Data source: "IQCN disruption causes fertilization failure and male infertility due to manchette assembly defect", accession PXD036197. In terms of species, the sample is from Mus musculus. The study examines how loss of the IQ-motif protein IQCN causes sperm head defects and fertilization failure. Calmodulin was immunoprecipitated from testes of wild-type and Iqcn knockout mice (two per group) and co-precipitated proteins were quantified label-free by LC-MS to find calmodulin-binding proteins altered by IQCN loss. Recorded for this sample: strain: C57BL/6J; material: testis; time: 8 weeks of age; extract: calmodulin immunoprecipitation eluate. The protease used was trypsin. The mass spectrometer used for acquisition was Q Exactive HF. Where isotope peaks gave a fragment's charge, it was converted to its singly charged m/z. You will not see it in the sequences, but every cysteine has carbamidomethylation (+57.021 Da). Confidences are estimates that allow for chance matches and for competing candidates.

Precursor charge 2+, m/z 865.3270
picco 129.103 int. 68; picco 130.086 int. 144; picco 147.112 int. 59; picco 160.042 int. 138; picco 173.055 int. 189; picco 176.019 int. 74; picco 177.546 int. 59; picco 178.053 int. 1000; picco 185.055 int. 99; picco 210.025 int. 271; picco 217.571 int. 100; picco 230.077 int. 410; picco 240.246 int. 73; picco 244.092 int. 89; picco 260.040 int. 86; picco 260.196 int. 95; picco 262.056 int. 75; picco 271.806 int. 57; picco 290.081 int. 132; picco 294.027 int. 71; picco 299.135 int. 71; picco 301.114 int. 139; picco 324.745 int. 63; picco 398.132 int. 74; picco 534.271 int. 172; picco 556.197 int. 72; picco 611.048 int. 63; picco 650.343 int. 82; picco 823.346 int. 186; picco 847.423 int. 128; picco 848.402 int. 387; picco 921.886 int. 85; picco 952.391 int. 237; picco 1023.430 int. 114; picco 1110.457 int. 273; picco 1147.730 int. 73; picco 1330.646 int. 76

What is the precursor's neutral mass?
The neutral mass is 1728.639 Da, from (m/z − 1.00728) × 2.

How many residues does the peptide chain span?
16 residues in total.

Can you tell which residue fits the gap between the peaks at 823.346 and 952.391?
Taking the difference yields 129.045, in agreement with glutamate (E), residue mass 129.043.

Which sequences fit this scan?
{"DGGADGM(+15.99)SAECECNIK": "almost certain"}

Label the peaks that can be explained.
129.103: y1-H2O; 130.086: y1-NH3; 147.112: y1; 173.055: b2; 230.077: b3; 244.092: internal GAD; 260.196: y2; 301.114: b4; 398.132: b5-H2O; 534.271: y4; 556.197: b7-CH4SO; 823.346: y6; 952.391: y7; 1023.430: y8; 1110.457: y9

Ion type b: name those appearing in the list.
b2, b3 and b4.

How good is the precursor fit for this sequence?
The deviation from the calculated m/z of 865.3267 is +0.3 ppm.